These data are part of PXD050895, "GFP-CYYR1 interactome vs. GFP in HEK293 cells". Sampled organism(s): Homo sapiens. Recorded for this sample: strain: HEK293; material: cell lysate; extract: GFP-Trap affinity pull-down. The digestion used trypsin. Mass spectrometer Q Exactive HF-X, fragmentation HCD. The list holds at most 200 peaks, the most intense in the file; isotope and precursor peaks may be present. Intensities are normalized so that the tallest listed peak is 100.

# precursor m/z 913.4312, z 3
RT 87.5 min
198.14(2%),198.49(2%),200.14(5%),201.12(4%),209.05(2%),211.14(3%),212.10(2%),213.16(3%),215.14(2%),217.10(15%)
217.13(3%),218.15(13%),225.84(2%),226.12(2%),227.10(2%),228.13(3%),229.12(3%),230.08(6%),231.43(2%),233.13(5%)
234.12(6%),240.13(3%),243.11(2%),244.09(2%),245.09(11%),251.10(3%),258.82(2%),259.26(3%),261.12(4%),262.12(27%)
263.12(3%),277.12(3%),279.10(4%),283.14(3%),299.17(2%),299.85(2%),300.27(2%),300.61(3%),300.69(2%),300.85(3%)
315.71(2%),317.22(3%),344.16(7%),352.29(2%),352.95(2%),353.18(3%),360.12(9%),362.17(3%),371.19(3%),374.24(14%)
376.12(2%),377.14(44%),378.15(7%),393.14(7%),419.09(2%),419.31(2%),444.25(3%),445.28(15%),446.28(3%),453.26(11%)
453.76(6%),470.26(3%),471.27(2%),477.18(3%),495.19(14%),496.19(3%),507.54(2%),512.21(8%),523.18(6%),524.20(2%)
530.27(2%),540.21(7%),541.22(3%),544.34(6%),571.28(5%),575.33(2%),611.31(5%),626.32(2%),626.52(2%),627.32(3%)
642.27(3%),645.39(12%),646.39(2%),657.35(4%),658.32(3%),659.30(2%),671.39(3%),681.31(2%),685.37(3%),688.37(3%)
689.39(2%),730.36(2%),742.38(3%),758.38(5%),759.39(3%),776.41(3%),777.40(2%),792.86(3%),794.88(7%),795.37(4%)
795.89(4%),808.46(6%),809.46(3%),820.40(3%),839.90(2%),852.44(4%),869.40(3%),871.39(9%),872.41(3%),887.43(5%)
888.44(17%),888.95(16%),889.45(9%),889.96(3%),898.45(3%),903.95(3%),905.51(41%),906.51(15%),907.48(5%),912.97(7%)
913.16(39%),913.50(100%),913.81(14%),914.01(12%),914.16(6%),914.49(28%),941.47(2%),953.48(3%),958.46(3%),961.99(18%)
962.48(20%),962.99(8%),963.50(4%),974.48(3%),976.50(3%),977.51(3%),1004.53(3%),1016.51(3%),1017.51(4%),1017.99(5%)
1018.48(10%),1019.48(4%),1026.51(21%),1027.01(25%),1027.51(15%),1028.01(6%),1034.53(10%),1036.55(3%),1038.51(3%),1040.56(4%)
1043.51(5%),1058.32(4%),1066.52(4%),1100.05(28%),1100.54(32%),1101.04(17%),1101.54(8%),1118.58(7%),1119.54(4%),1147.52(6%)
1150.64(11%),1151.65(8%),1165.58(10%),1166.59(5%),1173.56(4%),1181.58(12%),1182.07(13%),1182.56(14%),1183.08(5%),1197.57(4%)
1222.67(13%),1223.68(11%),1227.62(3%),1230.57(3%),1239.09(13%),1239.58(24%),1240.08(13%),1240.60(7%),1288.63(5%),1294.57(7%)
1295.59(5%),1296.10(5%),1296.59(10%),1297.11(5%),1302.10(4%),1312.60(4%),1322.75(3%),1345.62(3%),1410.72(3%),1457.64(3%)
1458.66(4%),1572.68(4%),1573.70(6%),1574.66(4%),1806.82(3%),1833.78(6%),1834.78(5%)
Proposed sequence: FNDYFEFPRELDMEPYTVAGVAK
Reliability: 99%
Share of listed intensity explained: 49%; Cleavages seen: 17 of 22; Protein match: Ubiquitin carboxyl-terminal hydrolase 9X (USP9X, Q93008); Residues: 1812-1834; Species: Homo sapiens; Neutral mass: 2737.272 Da
Peak assignments: 377.14 [b3], 905.51 [y9], 1100.54 [y19++ isotope], 1100.05 [y19++], 262.12 [b2], 1027.01 [y18++ isotope], 1026.51 [y18++], 962.48 [y17++ isotope], 961.99 [y17++], 888.44 [y16++], 1101.04 [y19++ 2nd isotope], 888.95 [y16++ isotope], 445.28 [y5], 906.51 [y9 isotope], 1027.51 [y18++ 2nd isotope], 374.24 [y4], 218.15 [y2], 1239.09 [y21++], 1181.58 [y20++], 645.39 [y7], 245.09 [b2-NH3], 453.26 [y9++], 1165.58 [y11], 1296.59 [b22++], 889.45 [y16++ 2nd isotope], 360.12 [b3-NH3], 512.21 [a4], 962.99 [y17++ 2nd isotope], 1101.54 [y19++ 3rd isotope], 393.14 [internal NDY], 378.15 [b3 isotope], 344.16 [internal PYT-H2O], 540.21 [b4], 544.34 [y6], 230.08 [internal ND], 523.18 [b4-NH3], 1147.52 [b18++], 808.46 [y8], 1833.78 [b14], 234.12 [a2], 1028.01 [y18++ 3rd isotope], 453.76 [y9++ isotope], 1573.70 [b12], 233.13 [internal PY-CO], 1166.59 [y11 isotope], 200.14 [y2-H2O], 1834.78 [b14 isotope], 611.31 [internal PRELD], 1017.99 [y18-NH3++], 261.12 [internal PY], 1458.66 [b11], 201.12 [y2-NH3], 279.10 [internal DY], 362.17 [internal PYT], 1230.57 [y21-NH3++], 228.13 [internal VAG], 446.28 [y5 isotope], 277.12 [internal FE], 317.22 [y3], 263.12 [b2 isotope], 809.46 [y8 isotope], 229.12 [internal LD], 541.22 [b4 isotope], 444.25 [y9-H2O++], 251.10 [internal DY-CO], 953.48 [y17-NH3++], 646.39 [y7 isotope], 530.27 [internal EFPR], 376.12 [internal DME], 227.10 [internal EP]